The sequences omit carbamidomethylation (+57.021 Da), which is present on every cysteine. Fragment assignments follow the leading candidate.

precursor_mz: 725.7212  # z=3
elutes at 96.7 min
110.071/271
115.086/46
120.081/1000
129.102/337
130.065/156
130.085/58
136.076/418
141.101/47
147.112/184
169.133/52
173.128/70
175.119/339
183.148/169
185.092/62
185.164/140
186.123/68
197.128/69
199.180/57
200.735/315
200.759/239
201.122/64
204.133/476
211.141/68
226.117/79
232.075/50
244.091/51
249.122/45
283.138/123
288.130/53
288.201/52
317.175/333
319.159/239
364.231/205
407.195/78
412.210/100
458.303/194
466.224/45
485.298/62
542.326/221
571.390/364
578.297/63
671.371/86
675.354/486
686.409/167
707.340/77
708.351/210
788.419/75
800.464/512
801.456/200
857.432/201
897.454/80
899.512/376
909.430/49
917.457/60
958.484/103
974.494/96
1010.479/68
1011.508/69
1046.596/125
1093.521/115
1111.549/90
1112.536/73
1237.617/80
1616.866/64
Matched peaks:
175.119,y1 +R
288.201,y2 +L
458.303,y4 +AV
571.390,y5 +I
686.409,y6 +D
800.464,y7 +N
899.512,y8 +V
1046.596,y9 +F
364.231,b3 +LIH
897.454,y16-H2O^2
909.430,b8-H2O
1010.479,b9-H2O
1111.549,b10-H2O
199.180,a2
110.071,H immonium
120.081,F immonium
136.076,Y immonium
Proposed sequence: LIHPDYSTTTFVNDIAVLR
Certainty: 90%
Modified residues: none
Theoretical neutral mass: 2174.1372 Da
Precursor error: +2.1 ppm
Cleavages seen: 9 of 18
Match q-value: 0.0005
Protein match: CLIP domain-containing serine protease (550671, A0A7M7GM85)
Observed mass: 2174.142 Da
Order taken from the database: L1-H3, P4-T10, A16-V17

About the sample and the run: Species of origin: Apis mellifera. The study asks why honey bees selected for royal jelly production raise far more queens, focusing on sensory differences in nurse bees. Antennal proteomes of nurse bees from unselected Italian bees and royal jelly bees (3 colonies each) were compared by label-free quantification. Peptides were produced with trypsin as the protease. The measurements were made on Q Exactive.